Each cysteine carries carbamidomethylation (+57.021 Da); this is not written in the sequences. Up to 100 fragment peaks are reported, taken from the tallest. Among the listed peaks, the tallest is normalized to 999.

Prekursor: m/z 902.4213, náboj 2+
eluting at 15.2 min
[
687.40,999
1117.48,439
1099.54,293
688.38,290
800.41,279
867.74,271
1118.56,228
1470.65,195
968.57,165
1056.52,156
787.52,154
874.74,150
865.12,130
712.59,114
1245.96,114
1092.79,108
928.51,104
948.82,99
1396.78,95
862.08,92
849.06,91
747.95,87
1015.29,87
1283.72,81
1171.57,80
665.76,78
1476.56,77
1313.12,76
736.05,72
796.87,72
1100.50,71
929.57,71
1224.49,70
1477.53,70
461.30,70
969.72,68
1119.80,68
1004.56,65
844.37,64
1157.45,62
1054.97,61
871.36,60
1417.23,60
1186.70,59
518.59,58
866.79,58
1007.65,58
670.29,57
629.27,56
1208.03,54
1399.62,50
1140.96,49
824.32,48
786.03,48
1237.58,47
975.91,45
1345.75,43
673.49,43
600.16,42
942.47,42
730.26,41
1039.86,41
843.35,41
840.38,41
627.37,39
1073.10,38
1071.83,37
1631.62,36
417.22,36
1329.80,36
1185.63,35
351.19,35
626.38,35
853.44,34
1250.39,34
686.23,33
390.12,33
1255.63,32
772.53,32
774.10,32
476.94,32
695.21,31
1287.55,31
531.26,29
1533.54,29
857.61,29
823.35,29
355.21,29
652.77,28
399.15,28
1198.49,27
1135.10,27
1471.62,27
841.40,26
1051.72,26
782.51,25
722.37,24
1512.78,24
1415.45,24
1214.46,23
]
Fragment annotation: y3 (390.12), y4 (461.30), y6-17 (670.29), y6 (687.40), y6 M+1 (688.38), b7-18 (730.26), y14(2+) (787.52), y7 (800.41), y8 (928.51), y8 M+1 (929.57), y9 (1056.52), b10-18 (1099.54), b10 (1117.48), b10 M+1 (1118.56), y10 (1185.63), b11 (1214.46), y11-17 (1255.63)
Rank 1: TEDEGSEQKIPEATNR 99%
Modified residues: none | Precursor mass error: -0.1 ppm | Cleavages seen: 9 of 15 | Taxon: Homo sapiens | Specificity: one end was not made by the enzyme | Residues the ladder does not order: T1-E2, D3-S6, T14-R16

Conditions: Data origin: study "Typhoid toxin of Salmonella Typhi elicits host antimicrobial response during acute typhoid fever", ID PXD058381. The sample originates from Homo sapiens. Experimental condition: material: blood plasma, immunodepleted of 14 abundant proteins. The digestion used trypsin. Setup: LTQ Orbitrap Elite, CID. Fragment masses are of low resolution, good to about 0.5 m/z.